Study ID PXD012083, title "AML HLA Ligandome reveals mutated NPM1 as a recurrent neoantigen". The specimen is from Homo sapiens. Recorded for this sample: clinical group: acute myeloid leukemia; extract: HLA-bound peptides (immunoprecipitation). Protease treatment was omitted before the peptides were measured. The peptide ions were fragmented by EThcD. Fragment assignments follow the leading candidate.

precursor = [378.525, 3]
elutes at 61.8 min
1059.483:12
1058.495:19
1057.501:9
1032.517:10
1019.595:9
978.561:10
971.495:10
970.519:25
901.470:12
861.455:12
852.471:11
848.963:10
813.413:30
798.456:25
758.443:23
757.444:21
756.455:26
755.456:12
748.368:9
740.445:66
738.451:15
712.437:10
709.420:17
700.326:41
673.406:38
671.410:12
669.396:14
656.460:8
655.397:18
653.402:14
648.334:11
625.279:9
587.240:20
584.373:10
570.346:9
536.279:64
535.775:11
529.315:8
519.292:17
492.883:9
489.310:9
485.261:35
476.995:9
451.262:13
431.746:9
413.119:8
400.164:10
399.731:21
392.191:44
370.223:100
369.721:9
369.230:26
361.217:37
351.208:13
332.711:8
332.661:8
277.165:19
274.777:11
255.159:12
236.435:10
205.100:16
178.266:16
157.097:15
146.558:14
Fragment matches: 205.10 (a2) | 351.21 (y5^2) | 399.73 (y6^2) | 451.26 (y3) | 485.26 (c8^2) | 587.24 (c5) | 700.33 (c6) | 798.46 (y6) | 813.41 (c7) | 901.47 (y7) | 1032.52 (y8)
Assignment: TMCPHILRY
ID confidence: confident, 99%
Other candidates: none
Elemental formula: C50H80N14O12S2
Theoretical neutral mass: 1132.5522 Da
Bond coverage: 8 of 8
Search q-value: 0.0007
Source protein: Eukaryotic translation initiation factor 3 subunit E (EIF3E, P60228)
Location: 248-256
Precursor neutral mass: 1132.553 Da
Residues whose order the peaks leave open: none